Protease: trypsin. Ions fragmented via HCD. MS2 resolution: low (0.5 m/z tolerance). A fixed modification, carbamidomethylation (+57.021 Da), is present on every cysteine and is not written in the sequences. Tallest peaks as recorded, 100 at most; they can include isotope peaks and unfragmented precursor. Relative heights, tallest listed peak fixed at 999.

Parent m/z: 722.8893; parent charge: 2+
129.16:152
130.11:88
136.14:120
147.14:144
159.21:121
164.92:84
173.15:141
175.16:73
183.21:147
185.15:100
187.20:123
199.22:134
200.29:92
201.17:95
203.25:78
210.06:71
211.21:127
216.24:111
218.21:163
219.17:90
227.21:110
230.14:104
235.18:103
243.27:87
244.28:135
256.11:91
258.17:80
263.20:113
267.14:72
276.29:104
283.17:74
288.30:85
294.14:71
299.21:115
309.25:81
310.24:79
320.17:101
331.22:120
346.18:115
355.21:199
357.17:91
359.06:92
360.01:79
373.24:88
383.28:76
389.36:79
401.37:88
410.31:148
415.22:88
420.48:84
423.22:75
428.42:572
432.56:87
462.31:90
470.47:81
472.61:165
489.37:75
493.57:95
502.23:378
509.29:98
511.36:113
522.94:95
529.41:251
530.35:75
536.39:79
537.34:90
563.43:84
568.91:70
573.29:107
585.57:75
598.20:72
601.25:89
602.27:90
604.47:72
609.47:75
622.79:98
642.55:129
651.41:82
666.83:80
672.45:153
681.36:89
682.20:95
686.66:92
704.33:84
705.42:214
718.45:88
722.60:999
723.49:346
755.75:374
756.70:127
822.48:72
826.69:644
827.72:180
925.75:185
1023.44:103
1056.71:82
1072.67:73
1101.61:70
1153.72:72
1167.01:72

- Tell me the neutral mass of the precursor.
  In daltons, 1443.764, from (m/z − 1.00728) × 2.

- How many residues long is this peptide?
  It has 14 residues.

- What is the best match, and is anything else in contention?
  - EAGDM[+15.9949]VALLTPIAK (prob. 0.99)

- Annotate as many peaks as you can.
  147.14 [y1], 218.21 [y2], 331.22 [y3], 428.42 [y4], 529.41 [y5], 642.55 [y6], 755.75 [y7], 826.69 [y8], 925.75 [y9], 1072.67 [y10], 201.17 [b2], 258.17 [b3], 373.24 [b4], 183.21 [b2-H2O], 355.21 [b4-H2O], 502.23 [b5-H2O], 601.25 [b6-H2O], 173.15 [a2], 230.14 [a3], 530.35 [y5 isotope], 756.70 [y7 isotope], 827.72 [y8 isotope]

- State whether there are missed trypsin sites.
  No site was missed.

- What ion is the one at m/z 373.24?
  It is b4 at m/z 373.24: the first 4 residues (EAGD), charge 1+.